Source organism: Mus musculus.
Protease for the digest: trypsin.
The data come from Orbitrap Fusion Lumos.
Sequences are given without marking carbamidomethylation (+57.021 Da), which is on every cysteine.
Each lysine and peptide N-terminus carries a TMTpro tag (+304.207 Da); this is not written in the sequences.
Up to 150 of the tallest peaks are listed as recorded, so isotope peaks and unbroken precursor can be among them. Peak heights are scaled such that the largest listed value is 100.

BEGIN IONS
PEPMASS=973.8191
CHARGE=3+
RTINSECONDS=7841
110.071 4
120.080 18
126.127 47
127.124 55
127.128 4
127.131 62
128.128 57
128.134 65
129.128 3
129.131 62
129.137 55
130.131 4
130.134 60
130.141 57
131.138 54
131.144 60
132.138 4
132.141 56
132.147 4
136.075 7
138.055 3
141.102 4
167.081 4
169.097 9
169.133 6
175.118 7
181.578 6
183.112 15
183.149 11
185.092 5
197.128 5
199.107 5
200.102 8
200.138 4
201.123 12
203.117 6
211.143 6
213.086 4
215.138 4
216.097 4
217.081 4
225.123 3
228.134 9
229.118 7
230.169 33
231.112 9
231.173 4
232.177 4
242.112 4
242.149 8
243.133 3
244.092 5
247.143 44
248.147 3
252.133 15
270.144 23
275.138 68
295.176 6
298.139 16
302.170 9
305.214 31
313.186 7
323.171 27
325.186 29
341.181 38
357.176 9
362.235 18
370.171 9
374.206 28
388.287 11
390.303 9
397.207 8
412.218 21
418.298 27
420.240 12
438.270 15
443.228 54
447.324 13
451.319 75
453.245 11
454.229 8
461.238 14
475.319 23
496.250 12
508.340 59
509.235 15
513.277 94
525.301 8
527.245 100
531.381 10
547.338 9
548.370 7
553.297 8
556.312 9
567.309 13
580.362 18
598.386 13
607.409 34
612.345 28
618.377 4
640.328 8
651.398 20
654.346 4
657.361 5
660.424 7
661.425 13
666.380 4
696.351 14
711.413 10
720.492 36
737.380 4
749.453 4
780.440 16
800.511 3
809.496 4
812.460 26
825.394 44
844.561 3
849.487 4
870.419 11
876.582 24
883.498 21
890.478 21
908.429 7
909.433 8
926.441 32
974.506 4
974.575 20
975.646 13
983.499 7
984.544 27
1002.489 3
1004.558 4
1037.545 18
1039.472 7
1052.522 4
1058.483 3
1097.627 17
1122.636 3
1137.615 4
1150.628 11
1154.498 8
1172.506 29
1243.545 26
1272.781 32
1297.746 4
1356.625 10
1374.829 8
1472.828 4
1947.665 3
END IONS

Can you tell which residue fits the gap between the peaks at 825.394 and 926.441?
Observed 101.047, residue mass 101.048, matched to threonine (T).

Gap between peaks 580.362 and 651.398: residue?
Gap: 71.036 | Match: alanine (A) | Residue mass: 71.037

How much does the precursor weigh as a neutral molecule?
It comes to 2918.435 Da, via (m/z − 1.00728) × 3.

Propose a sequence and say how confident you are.
DFEETMDALQADIDQLEAEK, probability 99%

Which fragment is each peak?
451.319 y(1), 580.362 y(2), 651.398 y(3), 780.440 y(4), 420.240 b(1), 567.309 b(2), 696.351 b(3), 825.394 b(4), 926.441 b(5), 1172.506 b(7), 1243.545 b(8), 1356.625 b(9), 1004.558 y(6)-NH3, 908.429 b(5)-H2O, 1039.472 b(6)-H2O, 1154.498 b(7)-H2O, 120.080 Imm-F, 305.214 whole tag, 126.127 tag reporter, 127.124 tag reporter, 127.128 tag reporter, 127.131 tag reporter, 128.128 tag reporter, 128.134 tag reporter, 129.128 tag reporter, 129.131 tag reporter, 129.137 tag reporter, 130.131 tag reporter, 130.134 tag reporter, 130.141 tag reporter, 131.138 tag reporter, 131.144 tag reporter, 132.138 tag reporter, 132.141 tag reporter, 132.147 tag reporter, 909.433 b(5)-H2O isotope

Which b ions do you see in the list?
b1, b2, b3, b4, b5, b7, b8 and b9.

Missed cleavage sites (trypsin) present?
It has none.

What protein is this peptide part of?
Dynactin subunit 1 (Dctn1, O08788), residues 1011 to 1030.